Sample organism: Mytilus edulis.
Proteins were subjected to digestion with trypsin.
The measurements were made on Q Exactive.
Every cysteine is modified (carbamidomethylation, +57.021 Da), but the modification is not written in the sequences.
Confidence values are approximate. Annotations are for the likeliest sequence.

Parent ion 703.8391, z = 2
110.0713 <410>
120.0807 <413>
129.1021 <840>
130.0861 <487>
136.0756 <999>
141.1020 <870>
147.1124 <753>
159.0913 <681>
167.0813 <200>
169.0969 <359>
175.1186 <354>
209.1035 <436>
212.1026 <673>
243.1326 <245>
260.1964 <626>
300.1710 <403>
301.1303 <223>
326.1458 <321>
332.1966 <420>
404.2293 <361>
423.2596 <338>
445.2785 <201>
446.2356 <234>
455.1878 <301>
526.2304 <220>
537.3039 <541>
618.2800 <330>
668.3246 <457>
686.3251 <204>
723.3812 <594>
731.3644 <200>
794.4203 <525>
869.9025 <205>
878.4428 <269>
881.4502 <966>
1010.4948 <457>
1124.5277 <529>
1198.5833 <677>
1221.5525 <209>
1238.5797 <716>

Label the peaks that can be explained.
y1-18 at 129.1021, y1-17 at 130.0861, imm. Y at 136.0756, a2 at 141.1020, y1 at 147.1124, imm. W at 159.0913, b2 at 169.0969, internal PN at 212.1026, y2 at 260.1964, internal WN at 301.1303, internal PNN at 326.1458, y3 at 423.2596, internal PNNE at 455.1878, b5 at 526.2304, y4 at 537.3039, y11(2+) at 668.3246, y5 at 723.3812, y6 at 794.4203, y7 at 881.4502, y8 at 1010.4948, y9 at 1124.5277, y10-17 at 1221.5525, y10 at 1238.5797

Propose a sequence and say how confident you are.
APNNESAWNYLK [near certain, 99%]

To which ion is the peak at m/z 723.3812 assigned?
That's y5 at m/z 723.3812, in other words the last 5 residues (WNYLK), charge 1+.